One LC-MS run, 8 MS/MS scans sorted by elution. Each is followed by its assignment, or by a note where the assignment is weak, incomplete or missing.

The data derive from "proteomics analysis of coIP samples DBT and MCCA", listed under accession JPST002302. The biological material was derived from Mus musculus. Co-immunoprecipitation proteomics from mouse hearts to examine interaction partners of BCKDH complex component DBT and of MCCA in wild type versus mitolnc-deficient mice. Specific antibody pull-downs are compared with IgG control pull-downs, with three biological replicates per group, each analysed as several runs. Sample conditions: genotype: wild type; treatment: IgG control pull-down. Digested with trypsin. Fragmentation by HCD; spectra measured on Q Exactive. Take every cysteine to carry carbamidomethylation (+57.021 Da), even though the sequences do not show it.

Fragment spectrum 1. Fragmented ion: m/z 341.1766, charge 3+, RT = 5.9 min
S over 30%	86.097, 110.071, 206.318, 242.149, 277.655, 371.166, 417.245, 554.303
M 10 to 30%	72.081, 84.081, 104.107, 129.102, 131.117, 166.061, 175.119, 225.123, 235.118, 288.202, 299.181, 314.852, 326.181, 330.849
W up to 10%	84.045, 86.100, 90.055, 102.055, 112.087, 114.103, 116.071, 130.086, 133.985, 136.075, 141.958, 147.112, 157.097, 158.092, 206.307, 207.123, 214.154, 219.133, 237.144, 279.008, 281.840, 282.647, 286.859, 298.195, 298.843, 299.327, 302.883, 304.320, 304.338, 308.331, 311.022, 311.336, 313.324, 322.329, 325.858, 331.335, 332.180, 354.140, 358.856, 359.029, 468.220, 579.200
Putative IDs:
1. [Acetyl]-RGDPHELR, probability 80%
Annotated peaks: E-H2O immonium at 84.045 | L/I immonium at 86.097 | E immonium at 102.055 | H immonium at 110.071 | R-NH3 immonium at 112.087 | y1-NH3 at 158.092 | y1 at 175.119 | int. PH-CO at 207.123 | int. PH at 235.118 | y4(2+) at 277.655 | y2 at 288.202 | y5(2+) at 326.181 | b3-NH3 at 354.140 | b3 at 371.166 | y3 at 417.245 | b4 at 468.220 | y4 at 554.303

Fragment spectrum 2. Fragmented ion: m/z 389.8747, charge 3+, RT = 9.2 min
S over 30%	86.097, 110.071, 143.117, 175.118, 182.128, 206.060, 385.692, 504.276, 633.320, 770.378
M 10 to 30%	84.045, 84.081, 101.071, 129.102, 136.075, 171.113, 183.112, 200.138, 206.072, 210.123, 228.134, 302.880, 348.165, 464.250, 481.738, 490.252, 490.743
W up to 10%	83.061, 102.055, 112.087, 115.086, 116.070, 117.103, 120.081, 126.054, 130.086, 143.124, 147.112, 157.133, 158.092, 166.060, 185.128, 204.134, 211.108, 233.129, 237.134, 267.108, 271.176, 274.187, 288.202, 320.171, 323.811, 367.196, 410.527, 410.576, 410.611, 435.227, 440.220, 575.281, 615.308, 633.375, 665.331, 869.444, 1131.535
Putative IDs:
1. AVQVHQ[Deamidated]DTLR, probability 99%
Calculated mass: 1166.6044 Da
Residues whose order the peaks leave open: A1-V2, D7-T8
Annotated peaks: Q-NH3 immonium at 84.045 | L/I immonium at 86.097 | Q immonium at 101.071 | H immonium at 110.071 | R-NH3 immonium at 112.087 | a2 at 143.117 | y1-NH3 at 158.092 | b2 at 171.113 | y1 at 175.118 | int. VQ-CO at 200.138 | int. VQ at 228.134 | int. VH at 237.134 | int. HQ[Deamidated] at 267.108 | a3 at 271.176 | y2 at 288.202 | y6(2+) at 385.692 | y7(2+) at 435.227 | y8-H2O(2+) at 490.252 | y8-NH3(2+) at 490.743 | y4 at 504.276 | y5-H2O at 615.308 | y5 at 633.320 | y6 at 770.378 | y7 at 869.444

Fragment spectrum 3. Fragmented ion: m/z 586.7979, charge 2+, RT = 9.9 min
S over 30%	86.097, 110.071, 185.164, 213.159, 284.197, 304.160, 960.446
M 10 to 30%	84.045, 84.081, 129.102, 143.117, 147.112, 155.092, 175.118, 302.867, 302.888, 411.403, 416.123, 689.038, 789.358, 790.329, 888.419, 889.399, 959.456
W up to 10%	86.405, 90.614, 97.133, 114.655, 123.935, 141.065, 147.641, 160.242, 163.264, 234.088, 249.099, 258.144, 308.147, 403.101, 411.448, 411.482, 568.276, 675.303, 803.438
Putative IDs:
1. VLAVN[Deamidated]QENER, probability 65%
2. VLAVNQEN[Deamidated]ER, probability 35%
Annotated peaks, assuming the first: E-H2O immonium at 84.045 | L/I immonium at 86.097 | y1 at 175.118 | a2 at 185.164 | b2 at 213.159 | b3 at 284.197 | y2 at 304.160 | y5 at 675.303 | y6 at 790.329 | y7 at 889.399

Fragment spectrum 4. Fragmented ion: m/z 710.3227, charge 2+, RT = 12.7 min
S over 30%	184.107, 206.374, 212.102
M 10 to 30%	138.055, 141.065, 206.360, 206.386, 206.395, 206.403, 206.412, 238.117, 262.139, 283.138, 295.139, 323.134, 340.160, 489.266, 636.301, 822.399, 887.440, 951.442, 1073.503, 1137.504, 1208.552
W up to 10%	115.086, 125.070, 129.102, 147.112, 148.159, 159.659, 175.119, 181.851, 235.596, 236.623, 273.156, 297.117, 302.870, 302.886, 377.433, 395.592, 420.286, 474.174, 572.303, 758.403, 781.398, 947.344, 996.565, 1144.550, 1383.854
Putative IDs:
1. [Delta:H(2)C(2)]-ANAGEESVM[Oxidation]NLDK, probability 85%
Calculated mass: 1418.6348 Da
Residues whose order the peaks leave open: A1-N2, S7-V8, N10-L11
Annotated peaks: y1-H2O at 129.102 | y1 at 147.112 | a2 at 184.107 | b2 at 212.102 | y2 at 262.139 | b3 at 283.138 | b4-NH3 at 323.134 | b4 at 340.160 | y4 at 489.266 | y5-CH4SO at 572.303 | y5 at 636.301 | y7-CH4SO at 758.403 | y7 at 822.399 | y8-CH4SO at 887.440 | y8 at 951.442 | y10-CH4SO at 1073.503 | y10 at 1137.504 | y11-CH4SO at 1144.550 | y11 at 1208.552

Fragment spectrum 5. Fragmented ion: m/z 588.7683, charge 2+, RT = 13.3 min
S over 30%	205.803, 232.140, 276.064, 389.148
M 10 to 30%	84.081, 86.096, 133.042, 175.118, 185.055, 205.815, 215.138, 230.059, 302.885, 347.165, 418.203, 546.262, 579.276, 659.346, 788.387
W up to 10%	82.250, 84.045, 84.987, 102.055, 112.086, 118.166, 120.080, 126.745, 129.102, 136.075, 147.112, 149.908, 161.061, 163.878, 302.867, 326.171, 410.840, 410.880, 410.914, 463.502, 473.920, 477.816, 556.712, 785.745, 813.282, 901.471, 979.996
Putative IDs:
1. CDLEIQAN[Deamidated]GR, probability 99%
Calculated mass: 1175.5241 Da
Residues whose order the peaks leave open: C1-D2
Annotated peaks: E-H2O immonium at 84.045 | L/I immonium at 86.096 | E immonium at 102.055 | R-NH3 immonium at 112.086 | a1 at 133.042 | y1 at 175.118 | y2 at 232.140 | b2 at 276.064 | y3 at 347.165 | b3 at 389.148 | y4 at 418.203 | y5 at 546.262 | y6 at 659.346 | y7 at 788.387 | y8 at 901.471

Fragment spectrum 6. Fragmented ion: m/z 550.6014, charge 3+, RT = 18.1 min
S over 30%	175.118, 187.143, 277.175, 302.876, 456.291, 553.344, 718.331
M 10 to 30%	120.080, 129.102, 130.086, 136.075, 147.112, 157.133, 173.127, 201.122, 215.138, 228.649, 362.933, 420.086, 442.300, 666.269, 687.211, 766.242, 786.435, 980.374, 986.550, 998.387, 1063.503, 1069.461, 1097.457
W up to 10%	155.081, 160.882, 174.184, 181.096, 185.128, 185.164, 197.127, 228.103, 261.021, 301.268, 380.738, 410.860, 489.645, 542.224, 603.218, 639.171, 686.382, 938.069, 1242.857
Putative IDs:
1. TLNEADCATVPPAIR + a sodium ion in place of a proton (+21.982 Da) (site open), probability 40%
Annotated peaks: int. AI-CO at 157.133 | int. TV-CO at 173.127 | y1 at 175.118 | int. AI at 185.128 | a2 at 187.143 | b2-H2O at 197.127 | int. TV at 201.122 | b2 at 215.138 | y4(2+) at 228.649 | y5(2+) at 277.175 | y4 at 456.291 | y5 at 553.344 | b6 at 666.269 | y13(2+) at 718.331 | b9-H2O at 980.374 | b9 at 998.387 | a10 at 1069.461 | b10 at 1097.457

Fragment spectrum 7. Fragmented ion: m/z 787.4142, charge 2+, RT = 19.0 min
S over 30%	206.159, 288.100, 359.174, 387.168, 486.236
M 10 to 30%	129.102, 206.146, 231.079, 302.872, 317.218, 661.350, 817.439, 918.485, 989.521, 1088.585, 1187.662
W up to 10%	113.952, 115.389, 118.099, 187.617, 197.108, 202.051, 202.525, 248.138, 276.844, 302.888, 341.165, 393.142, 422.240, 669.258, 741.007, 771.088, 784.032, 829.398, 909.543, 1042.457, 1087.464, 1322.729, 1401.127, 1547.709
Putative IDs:
1. [Formyl]-AMGVVVATGVNTEIGK, probability 90%
Calculated mass: 1572.8181 Da
Residues whose order the peaks leave open: A1-M2, G9-V10, N11-E13, I14-K16
Annotated peaks: y1-H2O at 129.102 | b2 at 231.079 | b3 at 288.100 | y3 at 317.218 | a4 at 359.174 | b4 at 387.168 | b5 at 486.236 | y6 at 661.350 | y8 at 817.439 | y9 at 918.485 | y10 at 989.521 | y11 at 1088.585 | y12 at 1187.662

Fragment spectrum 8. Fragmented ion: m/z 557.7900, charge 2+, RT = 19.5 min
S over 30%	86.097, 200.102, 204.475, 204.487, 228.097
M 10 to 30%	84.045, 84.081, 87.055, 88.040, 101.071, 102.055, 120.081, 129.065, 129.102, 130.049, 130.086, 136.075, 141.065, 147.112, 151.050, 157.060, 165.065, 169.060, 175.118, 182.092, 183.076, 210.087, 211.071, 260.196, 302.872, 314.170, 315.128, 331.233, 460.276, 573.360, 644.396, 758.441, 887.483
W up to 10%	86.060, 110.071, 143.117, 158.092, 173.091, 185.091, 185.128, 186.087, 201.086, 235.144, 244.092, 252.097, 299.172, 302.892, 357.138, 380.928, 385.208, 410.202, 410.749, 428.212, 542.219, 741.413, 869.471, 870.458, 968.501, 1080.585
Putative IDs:
1. [Acetyl]-NAENAIEALK, probability 85%
Calculated mass: 1113.5666 Da
Residues whose order the peaks leave open: none
Annotated peaks: E-H2O immonium at 84.045 | K-NH3 immonium at 84.081 | L/I immonium at 86.097 | N immonium at 87.055 | E immonium at 102.055 | a1 at 129.065 | y1-H2O at 129.102 | y1-NH3 at 130.086 | y1 at 147.112 | b1 at 157.060 | int. NA-CO at 158.092 | int. AE-CO at 173.091 | int. AE-H2O at 183.076 | int. AI at 185.128 | int. NA at 186.087 | a2 at 200.102 | int. AE at 201.086 | b2-H2O at 210.087 | b2-NH3 at 211.071 | b2 at 228.097 | int. EN at 244.092 | y2 at 260.196 | int. NAI at 299.172 | int. AIE at 314.170 | int. AEN at 315.128 | y3 at 331.233 | b3 at 357.138 | int. AIEA at 385.208 | int. ENAI at 428.212 | y4 at 460.276 | b5 at 542.219 | y5 at 573.360 | y6 at 644.396 | y7-NH3 at 741.413 | y7 at 758.441 | y8-H2O at 869.471 | y8-NH3 at 870.458 | y8 at 887.483